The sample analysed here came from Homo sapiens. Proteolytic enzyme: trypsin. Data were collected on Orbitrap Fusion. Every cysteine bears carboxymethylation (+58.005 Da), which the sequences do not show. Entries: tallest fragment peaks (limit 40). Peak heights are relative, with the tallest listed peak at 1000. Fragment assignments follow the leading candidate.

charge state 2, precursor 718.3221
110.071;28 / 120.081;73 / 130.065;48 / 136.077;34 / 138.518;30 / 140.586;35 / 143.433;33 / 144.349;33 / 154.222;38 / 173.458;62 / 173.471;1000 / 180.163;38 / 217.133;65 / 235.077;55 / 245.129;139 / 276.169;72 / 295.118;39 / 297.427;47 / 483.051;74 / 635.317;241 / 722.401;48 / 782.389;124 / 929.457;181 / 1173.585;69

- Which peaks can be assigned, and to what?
  120.081 imm F | 235.077 a2+ | 276.169 y2+ | 635.317 y5+ | 782.389 y6+ | 929.457 y7+ | 1173.585 y9+

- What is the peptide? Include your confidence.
  TCPFFFPFDTR
Confidence in the match: 0.99
Not ruled out: -

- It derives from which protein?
  E3 ubiquitin-protein ligase TRIP12 (TRIP12, Q14669), residues 1537 to 1547.

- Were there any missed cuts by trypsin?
  There are none.

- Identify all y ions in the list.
  y2, y5, y6, y7 and y9.

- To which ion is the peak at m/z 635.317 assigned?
  m/z: 635.317 | Ion: y5+ | Description: the last 5 residues (PFDTR), charge 1+